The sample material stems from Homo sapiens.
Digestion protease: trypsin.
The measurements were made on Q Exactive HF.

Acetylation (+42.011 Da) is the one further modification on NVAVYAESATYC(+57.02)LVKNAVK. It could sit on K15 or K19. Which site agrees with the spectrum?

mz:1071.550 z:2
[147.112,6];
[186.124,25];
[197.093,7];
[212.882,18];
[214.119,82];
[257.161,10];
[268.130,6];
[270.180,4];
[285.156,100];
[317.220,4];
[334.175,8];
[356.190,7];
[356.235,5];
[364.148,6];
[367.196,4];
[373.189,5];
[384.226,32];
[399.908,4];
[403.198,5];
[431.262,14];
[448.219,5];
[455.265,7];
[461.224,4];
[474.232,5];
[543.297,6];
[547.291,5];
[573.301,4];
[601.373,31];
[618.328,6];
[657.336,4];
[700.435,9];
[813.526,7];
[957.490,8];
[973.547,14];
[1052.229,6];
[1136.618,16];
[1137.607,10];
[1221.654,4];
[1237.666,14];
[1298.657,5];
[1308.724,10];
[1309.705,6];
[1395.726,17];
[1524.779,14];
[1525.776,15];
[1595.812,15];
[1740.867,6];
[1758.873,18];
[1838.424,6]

K15 is the site: NVAVYAESATYC(+57.02)LVK(+42.01)NAVK. With the modification on K15 there is a fit to y1 at 147.112, y3 at 317.220 and y4 at 431.262; with it on K19 there is not.

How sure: near certain, 99%
Marked peaks:
  147.112 y1
  186.124 a2
  197.093 b2-NH3
  214.119 b2
  257.161 a3
  268.130 b3-NH3
  270.180 int VK(+42.01)
  285.156 b3
  317.220 y3
  334.175 int AVY
  367.196 b4-NH3
  373.189 int C(+57.02)LV
  384.226 b4
  431.262 y4
  455.265 int VK(+42.01)NA
  543.297 int C(+57.02)LVK(+42.01)
  547.291 b5
  601.373 y5
  618.328 b6
  700.435 y6
  813.526 y7
  973.547 y8
  1136.618 y9
  1237.666 y10
  1308.724 y11
  1395.726 y12
  1524.779 y13
  1525.776 y13 M+1
  1595.812 y14
  1740.867 y15-H2O
  1758.873 y15